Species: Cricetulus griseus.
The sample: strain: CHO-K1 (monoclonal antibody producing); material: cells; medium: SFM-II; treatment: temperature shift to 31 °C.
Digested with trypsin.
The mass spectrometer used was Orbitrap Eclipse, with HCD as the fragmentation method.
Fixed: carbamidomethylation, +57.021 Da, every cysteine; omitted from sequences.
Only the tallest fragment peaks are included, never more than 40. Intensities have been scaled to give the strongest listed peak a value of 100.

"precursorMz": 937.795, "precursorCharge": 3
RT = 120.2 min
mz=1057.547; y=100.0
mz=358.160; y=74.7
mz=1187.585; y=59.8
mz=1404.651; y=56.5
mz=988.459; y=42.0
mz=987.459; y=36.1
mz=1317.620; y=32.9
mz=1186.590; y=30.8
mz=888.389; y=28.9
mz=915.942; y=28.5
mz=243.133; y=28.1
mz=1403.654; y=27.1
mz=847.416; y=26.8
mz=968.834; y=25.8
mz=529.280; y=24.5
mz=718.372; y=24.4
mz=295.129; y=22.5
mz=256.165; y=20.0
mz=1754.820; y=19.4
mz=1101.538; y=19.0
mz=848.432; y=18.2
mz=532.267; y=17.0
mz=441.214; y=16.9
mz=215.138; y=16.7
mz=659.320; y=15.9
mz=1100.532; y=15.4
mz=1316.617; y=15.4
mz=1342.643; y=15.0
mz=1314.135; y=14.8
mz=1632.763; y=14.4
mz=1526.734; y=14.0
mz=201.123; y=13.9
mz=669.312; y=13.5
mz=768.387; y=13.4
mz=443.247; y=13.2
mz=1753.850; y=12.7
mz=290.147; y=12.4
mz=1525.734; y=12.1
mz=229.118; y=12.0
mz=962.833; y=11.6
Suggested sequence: AIAFADQLHAVDTDGVEPLESVLEDR as its M+1 isotope
Estimated confidence: moderate
Could also be: AIAFADQ[Deamidated]LHAVDTDGVEPLESVLEDR (very low)
A deamidated peptide is hard to tell from a heavier isotope of the unmodified one.
Neutral mass: 2810.363 Da (M+1 peak)
Matched peaks (best match): 290.147 y2, 532.267 y4, 718.372 y6, 847.416 y7, 1057.547 y9, 529.280 y9^2+, 1186.590 y10, 256.165 b3, 1525.734 b15, 1753.850 b17, 1754.820 y16-H2O, 1187.585 b23-H2O^2+, 358.160 internal-LED, 1526.734 b15 M+1